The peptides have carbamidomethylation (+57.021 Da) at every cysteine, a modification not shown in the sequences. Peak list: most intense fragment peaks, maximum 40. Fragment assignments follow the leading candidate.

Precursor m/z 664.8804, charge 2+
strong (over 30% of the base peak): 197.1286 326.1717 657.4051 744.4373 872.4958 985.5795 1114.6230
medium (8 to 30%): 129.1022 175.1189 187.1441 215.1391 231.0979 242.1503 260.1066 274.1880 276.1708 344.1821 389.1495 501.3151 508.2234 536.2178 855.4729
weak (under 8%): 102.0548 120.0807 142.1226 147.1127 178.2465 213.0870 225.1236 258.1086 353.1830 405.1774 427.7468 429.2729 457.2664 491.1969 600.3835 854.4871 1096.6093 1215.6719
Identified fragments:
- y1+, 175.1189
- y2+, 274.1880
- y4+, 501.3151
- y5+, 600.3835
- y6+, 657.4051
- y7+, 744.4373
- y8+, 872.4958
- y9+, 985.5795
- y10+, 1114.6230
- y11+, 1215.6719
- b2+, 215.1391
- b3+, 344.1821
- b4+, 457.2664
- y8-H2O+, 854.4871
- y8-NH3+, 855.4729
- y8-H2O++, 427.7468
- y10-H2O+, 1096.6093
- b2-H2O+, 197.1286
- b3-H2O+, 326.1717
- a2+, 187.1441
- a4+, 429.2729
- int TE-H2O, 213.0870
- int TE, 231.0979
- int LQ, 242.1503
- Imm-E, 102.0548
Proposed peptide: LTELQSGVNIVR
How sure: confident, 99%
PTMs: none; Calculated mass: 1327.7460 Da; Precursor mass error: +0.2 ppm; Intensity explained: 83%; Backbone bonds with an ion: 10 of 11; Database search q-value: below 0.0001; Stretches of unproven order: N9-I10

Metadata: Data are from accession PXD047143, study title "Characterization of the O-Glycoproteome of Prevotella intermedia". The material is from Prevotella intermedia ATCC 25611 = DSM 20706. Conditions of this sample: strain: ATCC 25611. The digesting enzyme was trypsin. MS/MS acquired on Orbitrap Fusion Lumos.